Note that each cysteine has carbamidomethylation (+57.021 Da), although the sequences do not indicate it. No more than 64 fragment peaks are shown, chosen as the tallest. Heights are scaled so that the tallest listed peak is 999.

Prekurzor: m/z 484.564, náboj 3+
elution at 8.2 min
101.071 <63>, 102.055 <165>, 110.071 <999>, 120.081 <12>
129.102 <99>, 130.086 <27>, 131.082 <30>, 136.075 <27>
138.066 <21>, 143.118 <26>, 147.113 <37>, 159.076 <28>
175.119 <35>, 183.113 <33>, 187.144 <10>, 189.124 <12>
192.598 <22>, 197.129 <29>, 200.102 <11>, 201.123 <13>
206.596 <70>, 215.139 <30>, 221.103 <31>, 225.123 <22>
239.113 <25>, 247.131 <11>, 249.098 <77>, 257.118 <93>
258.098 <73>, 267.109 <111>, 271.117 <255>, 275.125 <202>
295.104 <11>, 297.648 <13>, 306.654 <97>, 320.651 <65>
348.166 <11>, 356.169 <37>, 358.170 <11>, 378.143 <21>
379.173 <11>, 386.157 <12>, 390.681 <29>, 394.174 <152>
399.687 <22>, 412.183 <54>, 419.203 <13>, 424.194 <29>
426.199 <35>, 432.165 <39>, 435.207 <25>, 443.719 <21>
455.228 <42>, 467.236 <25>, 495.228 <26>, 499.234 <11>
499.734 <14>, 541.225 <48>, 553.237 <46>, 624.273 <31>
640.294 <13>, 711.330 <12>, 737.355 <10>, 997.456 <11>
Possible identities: {"HHHEVASAQHELG": 0.99}
Molecular formula: C61H90N22O20; Cleavages seen: 9 of 12; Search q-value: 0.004; Precursor neutral mass: 1450.670 Da; Stretches of unproven order: H10-E11, L12-G13
What each peak is:
| m/z | ion |
|---|---|
| 101.071 | immonium Q |
| 102.055 | immonium E |
| 110.071 | immonium H |
| 131.082 | int(AS-CO) |
| 138.066 | b2^2 |
| 159.076 | int(AS) |
| 189.124 | y2 |
| 200.102 | int(AQ) |
| 206.596 | b3^2 |
| 239.113 | int(HE-CO) |
| 247.131 | a2 |
| 249.098 | int(HE-H2O) |
| 257.118 | b2-H2O |
| 267.109 | int(HE) |
| 271.117 | b4^2 |
| 275.125 | b2 |
| 320.651 | b5^2 |
| 356.169 | b6^2 |
| 358.170 | int(ASAQ) |
| 390.681 | b7-H2O^2 |
| 394.174 | b3-H2O |
| 399.687 | b7^2 |
| 412.183 | b3 |
| 424.194 | int(SAQH) |
| 426.199 | b8-H2O^2 |
| 435.207 | b8^2 |
| 455.228 | y4 |
| 499.234 | b9^2 |
| 499.734 | b9^2 M+1 |
| 541.225 | b4 |
| 640.294 | b5 |
| 711.330 | b6 |
| 997.456 | b9 |

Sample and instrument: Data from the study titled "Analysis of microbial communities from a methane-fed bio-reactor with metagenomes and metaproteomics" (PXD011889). Sample conditions: organism: bioreactor microbial community (Methylocystis, Pseudoxanthomonas, Meiothermus); treatment: methane with selenate as electron acceptor. The digestion used trypsin. The spectra come from Q Exactive Plus, and fragmentation was by HCD.